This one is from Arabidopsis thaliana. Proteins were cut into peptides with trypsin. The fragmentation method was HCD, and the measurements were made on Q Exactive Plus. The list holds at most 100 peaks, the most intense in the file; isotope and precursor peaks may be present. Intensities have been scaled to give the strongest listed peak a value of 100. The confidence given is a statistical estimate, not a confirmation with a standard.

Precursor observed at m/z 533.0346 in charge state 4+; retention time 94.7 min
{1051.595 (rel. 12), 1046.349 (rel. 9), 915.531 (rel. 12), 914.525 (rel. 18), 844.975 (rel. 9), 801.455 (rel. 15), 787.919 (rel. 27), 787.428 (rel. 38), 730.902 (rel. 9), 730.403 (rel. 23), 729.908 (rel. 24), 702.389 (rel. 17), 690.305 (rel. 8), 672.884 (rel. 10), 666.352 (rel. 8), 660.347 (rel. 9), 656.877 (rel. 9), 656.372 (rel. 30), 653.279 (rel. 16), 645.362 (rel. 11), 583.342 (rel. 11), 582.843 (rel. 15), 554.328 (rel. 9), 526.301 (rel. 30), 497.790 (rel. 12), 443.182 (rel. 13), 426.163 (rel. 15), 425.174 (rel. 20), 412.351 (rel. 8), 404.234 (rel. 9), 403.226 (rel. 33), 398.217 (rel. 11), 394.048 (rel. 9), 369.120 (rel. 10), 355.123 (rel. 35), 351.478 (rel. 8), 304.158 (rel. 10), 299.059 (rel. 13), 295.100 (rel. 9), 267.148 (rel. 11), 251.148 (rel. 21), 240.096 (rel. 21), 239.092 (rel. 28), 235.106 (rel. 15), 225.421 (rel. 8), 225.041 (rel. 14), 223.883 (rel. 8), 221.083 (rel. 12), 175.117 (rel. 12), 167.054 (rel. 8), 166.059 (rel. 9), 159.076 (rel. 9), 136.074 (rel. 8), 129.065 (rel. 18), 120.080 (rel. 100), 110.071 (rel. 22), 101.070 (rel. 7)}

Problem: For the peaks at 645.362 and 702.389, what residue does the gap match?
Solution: That is a gap of 57.027, so it matches glycine (G) (residue mass 57.021).

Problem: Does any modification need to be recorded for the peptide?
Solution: Yes, the peptide has a diglycine remnant of ubiquitin on K14.

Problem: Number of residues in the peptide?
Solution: Its length is 17 residues.

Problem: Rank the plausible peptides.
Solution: QQDALDFFLHLVGK[+114.0429]VER - 99%

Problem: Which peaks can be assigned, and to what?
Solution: a1 at 101.070; imm(H) at 110.071; imm(F) at 120.080; y1 at 175.117; internal LH at 251.148; y2 at 304.158; b3-17 at 355.123; internal FLH at 398.217; y3 at 403.226; b4-18 at 425.174; b4-17 at 426.163; b4 at 443.182; y8(2+) at 526.301; y9(2+) at 582.843; y9(2+) iso1 at 583.342; y4 at 645.362; b6-18 at 653.279; y10(2+) at 656.372; y10(2+) iso1 at 656.877; y5 at 702.389; y11(2+) at 729.908; y11(2+) iso1 at 730.403; y11(2+) iso2 at 730.902; y12(2+) at 787.428; y6 at 801.455; y7 at 914.525; y7 iso1 at 915.531; y8 at 1051.595

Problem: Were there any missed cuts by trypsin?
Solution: Count: 0.